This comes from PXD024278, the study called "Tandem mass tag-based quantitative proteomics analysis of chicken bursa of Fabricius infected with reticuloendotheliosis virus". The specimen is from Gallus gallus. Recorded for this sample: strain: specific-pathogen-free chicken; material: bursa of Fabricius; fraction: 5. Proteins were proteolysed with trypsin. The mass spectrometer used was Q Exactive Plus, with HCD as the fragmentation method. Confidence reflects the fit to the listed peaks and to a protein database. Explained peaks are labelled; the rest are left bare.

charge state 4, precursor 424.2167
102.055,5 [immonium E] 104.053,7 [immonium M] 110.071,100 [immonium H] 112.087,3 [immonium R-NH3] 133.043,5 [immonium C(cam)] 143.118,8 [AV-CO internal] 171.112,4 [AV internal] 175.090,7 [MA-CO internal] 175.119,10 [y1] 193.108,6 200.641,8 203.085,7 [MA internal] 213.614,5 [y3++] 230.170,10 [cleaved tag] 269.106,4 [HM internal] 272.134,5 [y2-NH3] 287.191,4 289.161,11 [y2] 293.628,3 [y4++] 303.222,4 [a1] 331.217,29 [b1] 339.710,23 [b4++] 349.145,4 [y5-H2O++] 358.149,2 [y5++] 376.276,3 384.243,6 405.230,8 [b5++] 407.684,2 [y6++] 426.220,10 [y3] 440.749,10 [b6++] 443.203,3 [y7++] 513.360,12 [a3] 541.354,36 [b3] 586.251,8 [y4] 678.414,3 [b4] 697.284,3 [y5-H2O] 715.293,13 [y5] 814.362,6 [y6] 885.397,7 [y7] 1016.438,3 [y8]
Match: (tmt)-TPLHMAVEC(cam)HNR [high]
PTMs: a TMT 6/10/11-plex tag on the N-terminus and carbamidomethylation on C9; Elemental formula: C68[13C]4H117N22[15N]O20S2; Matched intensity: 94%; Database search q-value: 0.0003; Protein: NFKB inhibitor epsilon (NFKBIE, A0A8V0Z434); Taxon: Gallus gallus; Neutral mass: 1692.838 Da